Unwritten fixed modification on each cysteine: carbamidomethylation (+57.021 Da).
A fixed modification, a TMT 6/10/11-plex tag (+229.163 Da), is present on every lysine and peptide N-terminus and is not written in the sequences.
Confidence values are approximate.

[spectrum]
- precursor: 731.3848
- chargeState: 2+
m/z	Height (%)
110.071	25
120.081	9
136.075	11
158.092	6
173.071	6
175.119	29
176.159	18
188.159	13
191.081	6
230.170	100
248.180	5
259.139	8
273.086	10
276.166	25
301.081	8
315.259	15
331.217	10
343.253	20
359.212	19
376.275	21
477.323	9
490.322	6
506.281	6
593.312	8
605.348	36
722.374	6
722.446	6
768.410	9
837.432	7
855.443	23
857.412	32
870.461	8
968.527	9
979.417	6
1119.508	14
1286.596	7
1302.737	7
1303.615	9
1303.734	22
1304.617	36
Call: LFDYSLW(+31.99)TR - 90%
Theoretical neutral mass: 1460.7503 Da
Precursor error: +3.3 ppm
Intensity explained: 58%
Bonds covered: 8 of 8
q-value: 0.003
Protein match: EGF-like domain-containing protein (NEMVEDRAFT_v1g182469, A7RVN4)
Protein positions: 480-488
Observed mass: 1460.755 Da
Order not fixed by the main ion series: none
Peaks accounted for: 175.12: y1; 276.17: y2; 857.41: y6; 1119.51: y8; 343.25: b1; 490.32: b2; 605.35: b3; 768.41: b4; 855.44: b5; 968.53: b6; 158.09: y1-NH3; 259.14: y2-NH3; 837.43: b5-H2O; 315.26: a1; 722.37: p-H2O^2+; 120.08: immonium F; 136.08: immonium Y; 230.17: tag ion

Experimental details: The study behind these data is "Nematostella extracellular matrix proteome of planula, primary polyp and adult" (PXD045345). Source organism: Nematostella vectensis. Experimental condition: material: decellularized mesoglea (extracellular matrix). Enzyme: trypsin. The data come from Q Exactive.